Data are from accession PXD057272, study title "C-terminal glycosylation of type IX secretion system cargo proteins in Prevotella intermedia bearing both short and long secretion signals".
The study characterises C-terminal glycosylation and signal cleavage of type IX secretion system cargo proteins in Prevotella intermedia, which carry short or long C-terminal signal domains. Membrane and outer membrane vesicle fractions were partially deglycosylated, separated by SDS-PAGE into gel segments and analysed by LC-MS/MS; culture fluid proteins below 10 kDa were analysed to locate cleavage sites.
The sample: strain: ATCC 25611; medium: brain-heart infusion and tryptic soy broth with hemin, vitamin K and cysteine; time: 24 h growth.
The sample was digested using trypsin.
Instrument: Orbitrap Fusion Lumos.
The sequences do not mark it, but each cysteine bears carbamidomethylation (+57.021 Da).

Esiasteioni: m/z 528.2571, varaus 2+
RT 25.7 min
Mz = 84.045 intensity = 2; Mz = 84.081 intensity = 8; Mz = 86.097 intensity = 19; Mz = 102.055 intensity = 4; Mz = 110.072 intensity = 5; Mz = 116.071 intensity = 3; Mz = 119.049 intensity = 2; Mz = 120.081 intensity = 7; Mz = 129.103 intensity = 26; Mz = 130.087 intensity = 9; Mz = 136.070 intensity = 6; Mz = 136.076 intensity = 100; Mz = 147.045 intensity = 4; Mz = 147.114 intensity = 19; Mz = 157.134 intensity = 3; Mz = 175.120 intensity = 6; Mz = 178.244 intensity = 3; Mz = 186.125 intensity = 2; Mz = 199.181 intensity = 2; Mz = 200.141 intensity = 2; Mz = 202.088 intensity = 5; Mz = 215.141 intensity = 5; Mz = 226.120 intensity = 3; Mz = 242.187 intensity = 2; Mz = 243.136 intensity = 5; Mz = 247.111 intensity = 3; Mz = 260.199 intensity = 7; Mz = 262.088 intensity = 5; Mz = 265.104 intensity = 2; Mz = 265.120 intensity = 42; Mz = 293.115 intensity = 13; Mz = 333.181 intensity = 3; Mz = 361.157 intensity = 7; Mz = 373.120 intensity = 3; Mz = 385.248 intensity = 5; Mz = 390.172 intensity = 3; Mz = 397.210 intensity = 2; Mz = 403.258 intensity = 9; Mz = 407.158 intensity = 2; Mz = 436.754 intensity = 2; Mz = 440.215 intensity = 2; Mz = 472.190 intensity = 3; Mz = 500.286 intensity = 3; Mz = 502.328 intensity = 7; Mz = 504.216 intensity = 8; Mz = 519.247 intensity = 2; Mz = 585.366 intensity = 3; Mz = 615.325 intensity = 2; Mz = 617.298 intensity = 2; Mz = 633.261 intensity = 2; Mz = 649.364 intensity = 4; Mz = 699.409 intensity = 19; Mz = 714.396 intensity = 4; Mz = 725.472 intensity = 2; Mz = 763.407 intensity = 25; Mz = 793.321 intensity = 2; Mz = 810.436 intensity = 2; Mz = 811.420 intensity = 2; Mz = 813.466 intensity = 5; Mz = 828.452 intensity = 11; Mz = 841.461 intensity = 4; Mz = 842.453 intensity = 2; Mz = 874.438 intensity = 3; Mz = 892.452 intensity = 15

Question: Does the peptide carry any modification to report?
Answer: Yes. To be listed: oxidation on M4 and methylation on E6.

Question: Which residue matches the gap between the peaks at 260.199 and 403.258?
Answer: The match is glutamate (E) with methylation: gap 143.059, residue mass 143.058.

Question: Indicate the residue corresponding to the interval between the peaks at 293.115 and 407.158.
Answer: The difference is 114.043, which corresponds to asparagine (N), residue mass 114.043.

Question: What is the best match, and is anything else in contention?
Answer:
#1 YENM(+15.99)VE(+14.02)IK	probable

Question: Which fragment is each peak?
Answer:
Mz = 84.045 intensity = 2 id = Imm-E-H2O; Mz = 84.081 intensity = 8 id = Imm-K-NH3; Mz = 86.097 intensity = 19 id = Imm-L/I; Mz = 102.055 intensity = 4 id = Imm-E; Mz = 110.072 intensity = 5 id = ?; Mz = 116.071 intensity = 3 id = ?; Mz = 119.049 intensity = 2 id = ?; Mz = 120.081 intensity = 7 id = ?; Mz = 129.103 intensity = 26 id = y1-H2O; Mz = 130.087 intensity = 9 id = y1-NH3; Mz = 136.070 intensity = 6 id = ?; Mz = 136.076 intensity = 100 id = Imm-Y; Mz = 147.045 intensity = 4 id = ?; Mz = 147.114 intensity = 19 id = y1; Mz = 157.134 intensity = 3 id = ?; Mz = 175.120 intensity = 6 id = ?; Mz = 178.244 intensity = 3 id = ?; Mz = 186.125 intensity = 2 id = ?; Mz = 199.181 intensity = 2 id = ?; Mz = 200.141 intensity = 2 id = ?; Mz = 202.088 intensity = 5 id = ?; Mz = 215.141 intensity = 5 id = VE(+14.02)-CO internal; Mz = 226.120 intensity = 3 id = ?; Mz = 242.187 intensity = 2 id = y2-H2O; Mz = 243.136 intensity = 5 id = VE(+14.02) internal; Mz = 247.111 intensity = 3 id = M(+15.99)V internal; Mz = 260.199 intensity = 7 id = y2; Mz = 262.088 intensity = 5 id = NM(+15.99) internal; Mz = 265.104 intensity = 2 id = ?; Mz = 265.120 intensity = 42 id = a2; Mz = 293.115 intensity = 13 id = b2; Mz = 333.181 intensity = 3 id = ?; Mz = 361.157 intensity = 7 id = NM(+15.99)V internal; Mz = 373.120 intensity = 3 id = ?; Mz = 385.248 intensity = 5 id = y3-H2O; Mz = 390.172 intensity = 3 id = M(+15.99)VE(+14.02) internal; Mz = 397.210 intensity = 2 id = ?; Mz = 403.258 intensity = 9 id = y3; Mz = 407.158 intensity = 2 id = b3; Mz = 436.754 intensity = 2 id = ?; Mz = 440.215 intensity = 2 id = ?; Mz = 472.190 intensity = 3 id = ?; Mz = 500.286 intensity = 3 id = ?; Mz = 502.328 intensity = 7 id = y4; Mz = 504.216 intensity = 8 id = NM(+15.99)VE(+14.02) internal; Mz = 519.247 intensity = 2 id = ?; Mz = 585.366 intensity = 3 id = y5-CH4SO; Mz = 615.325 intensity = 2 id = ?; Mz = 617.298 intensity = 2 id = ?; Mz = 633.261 intensity = 2 id = ?; Mz = 649.364 intensity = 4 id = y5; Mz = 699.409 intensity = 19 id = y6-CH4SO; Mz = 714.396 intensity = 4 id = ?; Mz = 725.472 intensity = 2 id = ?; Mz = 763.407 intensity = 25 id = y6; Mz = 793.321 intensity = 2 id = ?; Mz = 810.436 intensity = 2 id = ?; Mz = 811.420 intensity = 2 id = ?; Mz = 813.466 intensity = 5 id = ?; Mz = 828.452 intensity = 11 id = y7-CH4SO; Mz = 841.461 intensity = 4 id = ?; Mz = 842.453 intensity = 2 id = ?; Mz = 874.438 intensity = 3 id = y7-H2O; Mz = 892.452 intensity = 15 id = y7